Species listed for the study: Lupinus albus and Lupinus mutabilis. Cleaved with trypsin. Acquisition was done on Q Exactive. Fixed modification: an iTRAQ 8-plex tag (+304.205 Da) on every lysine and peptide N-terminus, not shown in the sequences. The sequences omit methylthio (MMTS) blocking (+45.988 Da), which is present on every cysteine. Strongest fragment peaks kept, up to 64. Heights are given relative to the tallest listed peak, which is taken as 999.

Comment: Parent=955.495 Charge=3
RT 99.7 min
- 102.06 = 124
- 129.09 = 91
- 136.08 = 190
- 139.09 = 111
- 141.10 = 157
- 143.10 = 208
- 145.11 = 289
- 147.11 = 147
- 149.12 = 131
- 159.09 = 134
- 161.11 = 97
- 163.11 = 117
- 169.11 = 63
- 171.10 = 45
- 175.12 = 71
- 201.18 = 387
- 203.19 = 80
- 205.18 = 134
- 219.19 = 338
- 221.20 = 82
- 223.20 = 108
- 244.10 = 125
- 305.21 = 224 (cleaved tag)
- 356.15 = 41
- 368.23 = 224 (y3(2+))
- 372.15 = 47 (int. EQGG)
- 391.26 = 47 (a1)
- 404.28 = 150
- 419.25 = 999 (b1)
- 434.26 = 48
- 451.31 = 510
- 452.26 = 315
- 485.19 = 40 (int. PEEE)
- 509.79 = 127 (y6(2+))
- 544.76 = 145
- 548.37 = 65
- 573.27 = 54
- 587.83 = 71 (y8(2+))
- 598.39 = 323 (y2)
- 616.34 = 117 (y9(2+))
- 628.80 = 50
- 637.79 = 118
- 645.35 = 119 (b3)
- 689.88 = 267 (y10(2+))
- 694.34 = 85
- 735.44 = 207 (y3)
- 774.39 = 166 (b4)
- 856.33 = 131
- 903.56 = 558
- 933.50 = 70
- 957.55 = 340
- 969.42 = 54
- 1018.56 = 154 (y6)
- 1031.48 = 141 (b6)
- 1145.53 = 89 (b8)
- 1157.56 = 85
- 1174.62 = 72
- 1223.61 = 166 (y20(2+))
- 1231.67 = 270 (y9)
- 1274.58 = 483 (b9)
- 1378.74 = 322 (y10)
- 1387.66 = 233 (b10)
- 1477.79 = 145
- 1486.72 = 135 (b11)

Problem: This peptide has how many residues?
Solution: The peptide is 21 residues long.

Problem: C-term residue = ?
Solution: K = lysine.

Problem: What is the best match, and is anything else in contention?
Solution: NPEEEQGGEIVFGGVDPAHFK
Probability correct: 99%

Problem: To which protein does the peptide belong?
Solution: Putative phytepsin (Lalb_Chr18g0056551, A0A6A4P4W8, Lupinus albus), residues 235 to 255.

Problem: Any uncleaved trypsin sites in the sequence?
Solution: No, none.

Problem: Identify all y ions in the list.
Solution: y2, y3, y6, y8, y9, y10 and y20.